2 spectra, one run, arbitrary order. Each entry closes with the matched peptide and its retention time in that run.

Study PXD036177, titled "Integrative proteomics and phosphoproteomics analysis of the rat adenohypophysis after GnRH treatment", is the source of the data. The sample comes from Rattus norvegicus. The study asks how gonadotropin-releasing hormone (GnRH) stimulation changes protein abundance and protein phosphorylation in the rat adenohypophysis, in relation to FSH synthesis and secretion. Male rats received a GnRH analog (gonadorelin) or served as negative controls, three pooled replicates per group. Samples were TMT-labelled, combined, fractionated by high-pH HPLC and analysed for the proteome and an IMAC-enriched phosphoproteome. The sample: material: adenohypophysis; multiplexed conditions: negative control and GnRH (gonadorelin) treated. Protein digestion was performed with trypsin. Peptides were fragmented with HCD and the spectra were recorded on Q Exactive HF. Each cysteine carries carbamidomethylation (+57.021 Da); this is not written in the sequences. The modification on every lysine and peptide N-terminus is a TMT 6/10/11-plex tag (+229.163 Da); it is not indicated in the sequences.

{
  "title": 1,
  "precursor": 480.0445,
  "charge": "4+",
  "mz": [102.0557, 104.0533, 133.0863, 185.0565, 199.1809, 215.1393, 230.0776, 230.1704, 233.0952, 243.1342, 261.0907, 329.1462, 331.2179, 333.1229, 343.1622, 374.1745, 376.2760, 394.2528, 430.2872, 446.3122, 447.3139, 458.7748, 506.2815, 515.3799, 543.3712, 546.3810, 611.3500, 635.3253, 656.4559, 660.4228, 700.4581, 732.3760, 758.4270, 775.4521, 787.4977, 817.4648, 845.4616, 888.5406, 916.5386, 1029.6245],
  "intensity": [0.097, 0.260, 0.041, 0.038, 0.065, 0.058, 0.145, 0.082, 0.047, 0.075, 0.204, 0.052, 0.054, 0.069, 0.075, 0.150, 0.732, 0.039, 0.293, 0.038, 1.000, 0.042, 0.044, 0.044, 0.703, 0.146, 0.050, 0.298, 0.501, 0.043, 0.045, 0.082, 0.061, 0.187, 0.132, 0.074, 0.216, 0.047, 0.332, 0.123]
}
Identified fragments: [(376.28, "y1"), (447.31, "y2"), (546.38, "y3"), (660.42, "y4"), (775.45, "y5"), (888.54, "y6"), (331.22, "b1"), (430.29, "b2"), (543.37, "b3"), (656.46, "b4"), (787.50, "b5"), (916.54, "b6"), (1029.62, "b7"), (758.43, "y5-NH3"), (515.38, "a3"), (215.14, "int(EL-CO)"), (230.08, "int(N(deam)N)"), (233.10, "int(ME-CO)"), (243.13, "int(EL)"), (261.09, "int(ME)"), (329.15, "int(N(deam)NV)"), (343.16, "int(IN(deam)N)"), (374.17, "int(IME)"), (102.06, "imm E"), (104.05, "imm M"), (230.17, "intact tag")]
Proposed peptides:
#1 TVLIMELIN(deam)NVAK: probable, 85%
#2 TVLIMELINN(deam)VAK: unlikely, 15%
The fragments leave the site open.
Eluted at 52.9 min

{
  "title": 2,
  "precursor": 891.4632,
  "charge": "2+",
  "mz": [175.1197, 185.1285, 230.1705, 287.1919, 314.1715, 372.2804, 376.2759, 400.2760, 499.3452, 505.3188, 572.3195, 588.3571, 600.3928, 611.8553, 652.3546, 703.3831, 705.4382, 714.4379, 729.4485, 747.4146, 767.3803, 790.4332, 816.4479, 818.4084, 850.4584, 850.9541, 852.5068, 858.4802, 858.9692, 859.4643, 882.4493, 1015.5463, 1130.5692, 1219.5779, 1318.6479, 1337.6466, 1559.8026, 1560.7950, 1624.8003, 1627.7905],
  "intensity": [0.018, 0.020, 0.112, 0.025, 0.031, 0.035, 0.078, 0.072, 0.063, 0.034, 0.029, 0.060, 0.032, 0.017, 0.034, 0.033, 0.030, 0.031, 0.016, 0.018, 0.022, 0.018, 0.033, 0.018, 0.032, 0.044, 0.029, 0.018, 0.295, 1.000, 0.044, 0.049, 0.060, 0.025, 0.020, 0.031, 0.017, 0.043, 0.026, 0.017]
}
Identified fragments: [(376.28, "y1"), (505.32, "y2"), (652.35, "y3"), (767.38, "y4"), (287.19, "b1"), (400.28, "b2"), (499.35, "b3"), (600.39, "b4"), (714.44, "b5"), (1015.55, "b7"), (1130.57, "b8"), (588.36, "y3-CH4SO"), (703.38, "y4-CH4SO"), (818.41, "y5-CH4SO"), (1219.58, "y8-CH4SO"), (1318.65, "y9-CH4SO"), (372.28, "a2"), (859.46, "precursor-CH4SO^2+"), (882.45, "precursor-H2O^2+"), (230.17, "intact tag")]
Proposed peptides:
#1 GIVTNWDDM(ox)EK: confident, 99%
Eluted at 37.3 min